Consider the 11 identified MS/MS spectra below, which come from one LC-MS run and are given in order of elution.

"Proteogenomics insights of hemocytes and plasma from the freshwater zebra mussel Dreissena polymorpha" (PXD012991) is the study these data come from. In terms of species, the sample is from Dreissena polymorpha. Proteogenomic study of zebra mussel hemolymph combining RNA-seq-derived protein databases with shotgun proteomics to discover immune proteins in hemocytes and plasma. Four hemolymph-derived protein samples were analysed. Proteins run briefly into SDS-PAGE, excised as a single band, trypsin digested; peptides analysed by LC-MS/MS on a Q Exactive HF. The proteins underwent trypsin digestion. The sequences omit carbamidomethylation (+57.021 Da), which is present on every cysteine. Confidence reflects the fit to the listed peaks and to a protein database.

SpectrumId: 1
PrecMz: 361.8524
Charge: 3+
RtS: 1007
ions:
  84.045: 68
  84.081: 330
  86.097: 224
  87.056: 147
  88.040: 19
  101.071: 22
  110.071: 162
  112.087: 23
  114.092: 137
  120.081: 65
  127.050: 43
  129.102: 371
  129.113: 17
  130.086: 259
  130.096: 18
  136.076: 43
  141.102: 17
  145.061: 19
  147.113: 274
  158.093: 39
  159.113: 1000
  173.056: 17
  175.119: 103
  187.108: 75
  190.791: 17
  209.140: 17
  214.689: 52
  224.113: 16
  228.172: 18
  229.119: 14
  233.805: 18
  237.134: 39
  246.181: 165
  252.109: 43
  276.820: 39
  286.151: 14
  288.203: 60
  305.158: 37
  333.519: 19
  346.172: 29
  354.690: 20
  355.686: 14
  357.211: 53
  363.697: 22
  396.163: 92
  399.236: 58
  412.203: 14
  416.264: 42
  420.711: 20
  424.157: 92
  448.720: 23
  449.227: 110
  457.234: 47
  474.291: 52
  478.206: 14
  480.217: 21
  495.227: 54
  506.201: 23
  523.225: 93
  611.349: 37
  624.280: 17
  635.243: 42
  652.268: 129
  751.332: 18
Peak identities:
y1 +K	147.113
y2 +V	246.181
y4 +VE	474.291
y5 +H	611.349
y7++ +DN	420.711
y8++ +G	449.227
b2 +SV	187.108
y1-H2O	129.102
y1-NH3	130.086
y2-H2O	228.172
y3-H2O	357.211
y6-NH3++	354.690
y7-NH3++	412.203
a2	159.113
internal GD-CO	145.061
internal GD	173.056
internal HV-CO	209.140
internal NH-CO	224.113
internal VE	229.119
internal HV	237.134
internal NH	252.109
internal GDNH	424.157
internal NHVE	480.217
E-H2O immonium	84.045
K-NH3 immonium	84.081
N immonium	87.056
D immonium	88.040
H immonium	110.071
First choice: SVGDNHVEVK 0.99
PTMs: none
Bond coverage: 6 of 9

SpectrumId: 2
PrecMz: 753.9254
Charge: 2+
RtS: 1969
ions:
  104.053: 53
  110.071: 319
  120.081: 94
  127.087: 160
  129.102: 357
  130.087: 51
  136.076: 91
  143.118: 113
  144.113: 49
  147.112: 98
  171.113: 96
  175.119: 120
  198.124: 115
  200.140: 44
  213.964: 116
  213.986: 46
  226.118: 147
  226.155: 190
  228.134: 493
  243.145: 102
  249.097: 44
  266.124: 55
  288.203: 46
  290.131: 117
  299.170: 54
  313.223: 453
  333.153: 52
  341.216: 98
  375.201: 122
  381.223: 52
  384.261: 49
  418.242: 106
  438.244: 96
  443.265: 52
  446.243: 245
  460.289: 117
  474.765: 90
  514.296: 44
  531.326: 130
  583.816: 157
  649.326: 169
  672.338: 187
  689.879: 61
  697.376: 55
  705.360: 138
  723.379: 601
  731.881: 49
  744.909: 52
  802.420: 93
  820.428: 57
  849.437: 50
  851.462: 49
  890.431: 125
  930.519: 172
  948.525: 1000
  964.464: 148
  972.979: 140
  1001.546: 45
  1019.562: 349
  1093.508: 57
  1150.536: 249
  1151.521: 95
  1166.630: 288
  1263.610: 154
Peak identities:
y1 +K	147.112
y3 +PH	381.223
y4 +G	438.244
y7 +PST	723.379
y8 +K	851.462
y9 +P	948.525
y9++	474.765
y10 +A	1019.562
y11 +F	1166.630
y11++	583.816
y14++ +GGI	697.376
b2 +LG	171.113
b3 +G	228.134
b4 +I	341.216
y1-H2O	129.102
y1-NH3	130.087
y7-H2O	705.360
y9-H2O	930.519
y10-H2O	1001.546
a2	143.118
a3	200.140
a4	313.223
precursor-H2O++	744.909
internal PK	226.155
internal GGIF	375.201
H immonium	110.071
F immonium	120.081
First choice: LGGIFAPKPSTGPHK 0.99
PTMs: none
Bond coverage: 11 of 14

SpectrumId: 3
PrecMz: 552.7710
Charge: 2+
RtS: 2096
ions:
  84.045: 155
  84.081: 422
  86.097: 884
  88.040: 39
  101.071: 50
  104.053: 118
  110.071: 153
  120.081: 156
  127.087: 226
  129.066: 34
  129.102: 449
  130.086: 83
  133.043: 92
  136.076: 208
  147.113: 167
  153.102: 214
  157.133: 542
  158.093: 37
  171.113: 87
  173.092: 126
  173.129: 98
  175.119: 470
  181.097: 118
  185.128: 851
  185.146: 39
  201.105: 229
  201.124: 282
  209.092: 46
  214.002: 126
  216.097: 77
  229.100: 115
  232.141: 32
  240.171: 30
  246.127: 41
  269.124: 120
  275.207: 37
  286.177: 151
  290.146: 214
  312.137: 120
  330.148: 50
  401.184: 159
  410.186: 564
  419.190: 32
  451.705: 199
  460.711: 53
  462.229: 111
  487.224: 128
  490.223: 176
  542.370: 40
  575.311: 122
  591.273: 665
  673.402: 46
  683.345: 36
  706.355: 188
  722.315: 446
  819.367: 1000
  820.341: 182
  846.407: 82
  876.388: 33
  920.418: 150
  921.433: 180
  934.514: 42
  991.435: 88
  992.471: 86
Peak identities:
y1 +R	175.119
y2 +D	290.146
y3 +E	419.190
y4 +A	490.223
y5 +T	591.273
y6 +M	722.315
y7 +P	819.367
y7++	410.186
y8 +T	920.418
y8++	460.711
b2 +LA	185.128
b3 +T	286.177
y1-NH3	158.093
y3-H2O	401.184
y8-H2O++	451.705
y9-H2O++	487.224
a2	157.133
internal AT	173.092
internal PM-CO	201.105
internal PM	229.100
internal TPM-H2O	312.137
internal TPM	330.148
E-H2O immonium	84.045
L/I immonium	86.097
D immonium	88.040
M immonium	104.053
First choice: LATPMTAEDR 0.99
PTMs: none
Bond coverage: 8 of 9

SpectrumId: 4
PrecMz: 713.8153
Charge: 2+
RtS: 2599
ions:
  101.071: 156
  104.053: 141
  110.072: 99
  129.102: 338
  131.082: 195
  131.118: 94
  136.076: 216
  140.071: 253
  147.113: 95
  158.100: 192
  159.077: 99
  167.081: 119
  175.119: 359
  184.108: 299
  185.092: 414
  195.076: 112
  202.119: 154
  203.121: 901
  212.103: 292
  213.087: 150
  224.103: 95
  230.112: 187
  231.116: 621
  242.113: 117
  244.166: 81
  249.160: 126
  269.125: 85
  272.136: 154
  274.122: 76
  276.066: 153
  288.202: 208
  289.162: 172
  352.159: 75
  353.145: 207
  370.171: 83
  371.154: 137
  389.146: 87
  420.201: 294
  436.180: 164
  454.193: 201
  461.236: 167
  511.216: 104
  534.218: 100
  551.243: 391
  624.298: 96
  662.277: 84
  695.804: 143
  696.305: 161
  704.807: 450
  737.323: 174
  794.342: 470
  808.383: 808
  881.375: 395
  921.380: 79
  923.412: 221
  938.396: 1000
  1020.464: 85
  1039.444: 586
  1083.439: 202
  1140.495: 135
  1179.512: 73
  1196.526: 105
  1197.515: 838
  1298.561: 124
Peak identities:
y1 +R	175.119
y2 +N	289.162
y3 +M	420.201
y4 +M	551.243
y5 +W	737.323
y6 +G	794.342
y7 +S	881.375
y8 +G	938.396
y9 +T	1039.444
y10 +T	1140.495
y11 +G	1197.515
y12 +T	1298.561
b2 +QT	230.112
y2-NH3	272.136
y4-NH3	534.218
y9-H2O++	511.216
y11-H2O	1179.512
b2-H2O	212.103
b2-NH3	213.087
b3-H2O	269.125
b4-H2O	370.171
b4-NH3	371.154
a1	101.071
a2	202.119
precursor-H2O++	704.807
internal TG-CO	131.082
internal TG	159.077
M immonium	104.053
First choice: QTGTTGSGWMMNR 0.99
PTMs: none
Bond coverage: 12 of 12

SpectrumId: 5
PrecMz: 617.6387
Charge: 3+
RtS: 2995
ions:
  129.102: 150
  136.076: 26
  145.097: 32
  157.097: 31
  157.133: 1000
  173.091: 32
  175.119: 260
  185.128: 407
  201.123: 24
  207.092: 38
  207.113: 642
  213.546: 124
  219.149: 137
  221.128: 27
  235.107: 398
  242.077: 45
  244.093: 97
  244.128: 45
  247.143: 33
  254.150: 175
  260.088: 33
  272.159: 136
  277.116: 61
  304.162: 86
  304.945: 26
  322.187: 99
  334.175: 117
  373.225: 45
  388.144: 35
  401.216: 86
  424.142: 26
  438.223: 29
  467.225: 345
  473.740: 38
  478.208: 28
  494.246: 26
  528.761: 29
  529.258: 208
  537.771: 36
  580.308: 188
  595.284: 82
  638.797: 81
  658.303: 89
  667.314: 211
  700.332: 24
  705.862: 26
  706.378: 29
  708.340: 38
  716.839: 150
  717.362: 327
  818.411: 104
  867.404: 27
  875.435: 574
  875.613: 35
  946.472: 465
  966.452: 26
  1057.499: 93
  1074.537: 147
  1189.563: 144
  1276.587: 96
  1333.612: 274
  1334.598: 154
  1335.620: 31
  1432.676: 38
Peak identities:
y1 +R	175.119
y2 +E	304.162
y3 +Y	467.225
y4 +I	580.308
y5 +H	717.362
y6 +T	818.411
y7 +G	875.435
y7++	438.223
y8 +A	946.472
y8++	473.740
y9 +Q	1074.537
y9++	537.771
y10 +D	1189.563
y10++	595.284
y11 +S	1276.587
y11++	638.797
y12 +G	1333.612
y12++	667.314
y13 +V	1432.676
y13++	716.839
b2 +AI	185.128
b3 +S	272.159
y5-NH3	700.332
y9-NH3	1057.499
y9-H2O++	528.761
y9-NH3++	529.258
y12-H2O++	658.303
y13-NH3++	708.340
b3-H2O	254.150
b4-H2O	401.216
a2	157.133
internal VG-CO	129.102
internal VG	157.097
internal IS	201.123
internal SF-CO	207.113
internal FV-CO	219.149
internal SF	235.107
internal GSD-H2O	242.077
internal DQ	244.093
internal VGS	244.128
internal FV	247.143
internal GSD	260.088
internal SFV	334.175
internal GSDQ	388.144
Y immonium	136.076
First choice: AISFVGSDQAGTHIYER 0.99
PTMs: none
Bond coverage: 15 of 16

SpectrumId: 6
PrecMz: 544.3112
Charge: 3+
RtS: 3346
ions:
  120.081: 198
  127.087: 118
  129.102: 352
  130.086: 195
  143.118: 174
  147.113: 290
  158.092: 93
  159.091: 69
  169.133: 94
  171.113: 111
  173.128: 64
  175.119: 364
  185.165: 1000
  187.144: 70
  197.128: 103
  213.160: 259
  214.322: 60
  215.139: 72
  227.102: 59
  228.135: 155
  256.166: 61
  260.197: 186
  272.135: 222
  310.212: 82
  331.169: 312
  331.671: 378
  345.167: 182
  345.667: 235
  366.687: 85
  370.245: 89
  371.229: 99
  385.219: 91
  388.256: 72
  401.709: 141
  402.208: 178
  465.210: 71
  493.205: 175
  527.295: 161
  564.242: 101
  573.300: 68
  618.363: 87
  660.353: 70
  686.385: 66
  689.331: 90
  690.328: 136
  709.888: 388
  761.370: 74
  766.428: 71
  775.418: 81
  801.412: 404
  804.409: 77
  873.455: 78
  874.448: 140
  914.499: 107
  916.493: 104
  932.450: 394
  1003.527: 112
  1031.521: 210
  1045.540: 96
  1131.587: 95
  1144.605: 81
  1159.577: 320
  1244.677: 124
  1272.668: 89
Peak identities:
y1 +K	147.113
y2 +I	260.197
y3 +Q	388.256
y5 +MV	618.363
y11++	660.353
y12++ +V	709.888
y13++ +I	766.428
b2 +VI	213.160
b10	1144.605
y1-H2O	129.102
y1-NH3	130.086
y3-H2O	370.245
y3-NH3	371.229
a2	185.165
First choice: VIVTRSEIDMVQIK 0.99
PTMs: none
Bond coverage: 8 of 13

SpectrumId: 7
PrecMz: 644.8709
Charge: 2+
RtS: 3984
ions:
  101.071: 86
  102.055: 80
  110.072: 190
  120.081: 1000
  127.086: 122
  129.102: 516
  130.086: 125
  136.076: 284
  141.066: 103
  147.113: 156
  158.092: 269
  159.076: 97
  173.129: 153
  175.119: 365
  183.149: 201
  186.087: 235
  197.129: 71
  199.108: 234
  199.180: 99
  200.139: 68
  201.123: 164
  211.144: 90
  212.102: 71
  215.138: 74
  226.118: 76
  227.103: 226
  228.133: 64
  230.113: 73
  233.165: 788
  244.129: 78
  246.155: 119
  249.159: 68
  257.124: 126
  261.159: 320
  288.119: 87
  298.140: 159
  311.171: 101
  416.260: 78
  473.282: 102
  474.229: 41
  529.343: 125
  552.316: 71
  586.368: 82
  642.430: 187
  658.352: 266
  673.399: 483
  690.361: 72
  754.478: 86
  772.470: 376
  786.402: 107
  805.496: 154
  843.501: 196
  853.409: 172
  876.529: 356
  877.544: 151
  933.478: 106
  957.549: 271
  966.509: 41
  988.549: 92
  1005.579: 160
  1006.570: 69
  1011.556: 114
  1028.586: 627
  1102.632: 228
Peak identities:
y1 +R	175.119
y4 +AIN	473.282
y5 +L	586.368
y6 +S	673.399
y7 +V	772.470
y8 +A	843.501
y9 +N	957.549
y10 +A	1028.586
b2 +FI	261.159
y1-NH3	158.092
y10-NH3	1011.556
a2	233.165
internal SL-CO	173.129
internal AN	186.087
internal IN-CO	200.139
internal SL	201.123
internal IN	228.133
internal ANA	257.124
F immonium	120.081
First choice: FIANAVSLAINR 0.99
PTMs: none
Bond coverage: 8 of 11

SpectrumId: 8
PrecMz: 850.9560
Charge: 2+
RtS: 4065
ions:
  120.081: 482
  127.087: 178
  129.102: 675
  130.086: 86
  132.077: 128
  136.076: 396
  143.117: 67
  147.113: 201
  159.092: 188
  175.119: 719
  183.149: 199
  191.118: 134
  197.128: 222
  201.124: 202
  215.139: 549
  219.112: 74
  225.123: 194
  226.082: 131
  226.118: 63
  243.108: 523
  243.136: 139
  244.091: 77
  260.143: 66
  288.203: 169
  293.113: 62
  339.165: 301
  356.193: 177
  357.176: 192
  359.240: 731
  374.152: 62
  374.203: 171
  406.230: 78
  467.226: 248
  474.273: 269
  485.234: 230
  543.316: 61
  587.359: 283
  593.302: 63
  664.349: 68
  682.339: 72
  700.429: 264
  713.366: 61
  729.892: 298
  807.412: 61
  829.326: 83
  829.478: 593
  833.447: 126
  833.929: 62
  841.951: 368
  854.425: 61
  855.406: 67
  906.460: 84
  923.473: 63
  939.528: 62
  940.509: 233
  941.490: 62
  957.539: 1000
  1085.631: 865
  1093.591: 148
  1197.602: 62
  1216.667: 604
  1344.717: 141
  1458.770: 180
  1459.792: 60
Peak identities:
y1 +R	175.119
y2 +I	288.203
y3 +A	359.240
y4 +D	474.273
y5 +L	587.359
y6 +I	700.429
y7 +E	829.478
y8 +Q	957.539
y9 +K	1085.631
y9++	543.316
y10 +M	1216.667
y11 +Q	1344.717
y12 +N	1458.770
y12++	729.892
b2 +EI	243.136
b3 +N	357.176
b4 +Q	485.234
y7-H2O++	406.230
y8-H2O	939.528
y8-NH3	940.509
y11-NH3++	664.349
b2-H2O	225.123
b3-H2O	339.165
b4-H2O	467.226
b7-H2O	854.425
b7-NH3	855.406
a2	215.139
precursor-H2O++	841.951
internal NQ	243.108
internal MK	260.143
internal INQ	356.193
First choice: EINQMKQEILDAIR 0.99
PTMs: none
Bond coverage: 12 of 13

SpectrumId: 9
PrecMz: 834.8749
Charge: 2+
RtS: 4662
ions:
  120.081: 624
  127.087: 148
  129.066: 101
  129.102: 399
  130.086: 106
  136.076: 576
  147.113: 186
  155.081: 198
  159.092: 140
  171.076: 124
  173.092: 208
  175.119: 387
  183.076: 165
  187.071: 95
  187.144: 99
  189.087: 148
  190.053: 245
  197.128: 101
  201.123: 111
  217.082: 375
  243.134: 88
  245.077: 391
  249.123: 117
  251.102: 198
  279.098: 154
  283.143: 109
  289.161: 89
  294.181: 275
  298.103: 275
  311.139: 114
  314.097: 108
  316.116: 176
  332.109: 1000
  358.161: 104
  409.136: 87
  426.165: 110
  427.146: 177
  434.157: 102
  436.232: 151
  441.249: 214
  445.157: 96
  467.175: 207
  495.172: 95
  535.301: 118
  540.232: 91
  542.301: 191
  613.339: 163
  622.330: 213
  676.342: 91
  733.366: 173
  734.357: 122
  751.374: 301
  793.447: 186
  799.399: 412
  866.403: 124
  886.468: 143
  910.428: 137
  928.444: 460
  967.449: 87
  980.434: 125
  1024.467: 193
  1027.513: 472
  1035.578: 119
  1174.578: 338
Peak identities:
y1 +K	147.113
y2 +F	294.181
y3 +F	441.249
y4 +T	542.301
y5 +A	613.339
y7 +GE	799.399
y8 +E	928.444
y9 +V	1027.513
y10 +F	1174.578
b2 +TD	217.082
b3 +D	332.109
b4 +Y	495.172
y1-H2O	129.102
y1-NH3	130.086
y8-H2O	910.428
b3-H2O	314.097
a2	189.087
a4	467.175
internal AT-H2O	155.081
internal AT	173.092
internal EG	187.071
internal TF	249.123
internal DY-CO	251.102
internal DY	279.098
internal YF-CO	283.143
internal EGE-H2O	298.103
internal YF	311.139
internal EGE	316.116
internal DYF	426.165
F immonium	120.081
Y immonium	136.076
First choice: TDDYFVEGEATFFK 0.99
PTMs: none
Bond coverage: 11 of 13

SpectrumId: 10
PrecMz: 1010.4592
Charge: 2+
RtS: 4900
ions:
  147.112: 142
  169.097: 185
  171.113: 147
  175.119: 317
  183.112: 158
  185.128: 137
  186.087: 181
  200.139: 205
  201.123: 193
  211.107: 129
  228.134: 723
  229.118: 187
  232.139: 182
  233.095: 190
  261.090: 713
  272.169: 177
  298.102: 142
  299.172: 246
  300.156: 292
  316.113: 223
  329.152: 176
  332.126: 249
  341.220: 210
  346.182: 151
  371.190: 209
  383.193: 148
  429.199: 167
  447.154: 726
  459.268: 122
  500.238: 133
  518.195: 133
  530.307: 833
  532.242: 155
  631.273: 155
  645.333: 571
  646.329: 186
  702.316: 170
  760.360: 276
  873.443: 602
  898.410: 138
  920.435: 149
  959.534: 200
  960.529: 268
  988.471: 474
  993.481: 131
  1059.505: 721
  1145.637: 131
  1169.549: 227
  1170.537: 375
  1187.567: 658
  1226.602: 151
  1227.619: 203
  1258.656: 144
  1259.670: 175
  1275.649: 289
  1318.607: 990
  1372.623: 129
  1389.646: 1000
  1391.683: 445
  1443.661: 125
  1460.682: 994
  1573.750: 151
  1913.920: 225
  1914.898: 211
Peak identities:
y1 +R	175.119
y2 +G	232.139
y3 +N	346.182
y4 +L	459.268
y5 +A	530.307
y6 +D	645.333
y7 +D	760.360
y8 +L	873.443
y9 +D	988.471
y10 +A	1059.505
y11 +Q	1187.567
y12 +M	1318.607
y13 +A	1389.646
y14 +A	1460.682
y15 +I	1573.750
b2 +ME	261.090
b3 +A	332.126
b4 +D	447.154
b6 +IA	631.273
b7 +A	702.316
y3-NH3	329.152
y11-H2O	1169.549
y11-NH3	1170.537
y13-NH3	1372.623
y14-NH3	1443.661
a2	233.095
internal IA	185.128
internal LN-CO	200.139
internal DI-CO	201.123
internal LN	228.134
internal DI	229.118
internal EAD-H2O	298.102
internal ALN	299.172
internal ADI	300.156
internal EAD	316.113
internal ADIA	371.190
internal EADI	429.199
First choice: MEADIAAMQADLDDALNGR 0.99
PTMs: none
Bond coverage: 17 of 18

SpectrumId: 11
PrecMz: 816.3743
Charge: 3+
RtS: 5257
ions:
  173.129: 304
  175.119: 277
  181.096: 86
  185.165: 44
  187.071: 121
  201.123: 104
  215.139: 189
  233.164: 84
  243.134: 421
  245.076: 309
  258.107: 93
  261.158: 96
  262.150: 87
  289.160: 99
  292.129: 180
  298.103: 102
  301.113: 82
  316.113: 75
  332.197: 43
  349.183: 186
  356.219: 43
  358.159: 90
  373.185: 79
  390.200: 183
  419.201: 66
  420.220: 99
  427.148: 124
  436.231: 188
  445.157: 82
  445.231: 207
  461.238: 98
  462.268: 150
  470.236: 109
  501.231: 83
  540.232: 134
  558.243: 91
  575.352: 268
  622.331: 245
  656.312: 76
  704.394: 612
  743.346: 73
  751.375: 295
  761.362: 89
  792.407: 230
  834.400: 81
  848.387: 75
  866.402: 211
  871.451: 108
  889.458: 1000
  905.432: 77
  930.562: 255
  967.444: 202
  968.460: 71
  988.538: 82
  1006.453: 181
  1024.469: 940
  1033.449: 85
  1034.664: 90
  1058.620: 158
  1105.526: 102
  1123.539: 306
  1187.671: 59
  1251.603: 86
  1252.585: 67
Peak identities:
y1 +R	175.119
y2 +N	289.160
y3 +F	436.231
y5 +SV	622.331
y6 +E	751.375
y7 +D	866.402
y8 +T	967.444
y9 +G	1024.469
y10 +V	1123.539
y11 +Q	1251.603
b3 +EAD	316.113
b4 +E	445.157
b5 +L	558.243
b10	1033.449
y3-NH3	419.201
y7-H2O	848.387
y9-H2O	1006.453
y10-H2O	1105.526
b3-H2O	298.103
b4-H2O	427.148
b5-H2O	540.232
internal AGE	258.107
internal LFA	332.197
internal DEL	358.159
internal ELF	390.200
internal ELFA	461.238
First choice: EADELFAAGEYQVGTDESVFNR 0.99
PTMs: none
Bond coverage: 14 of 21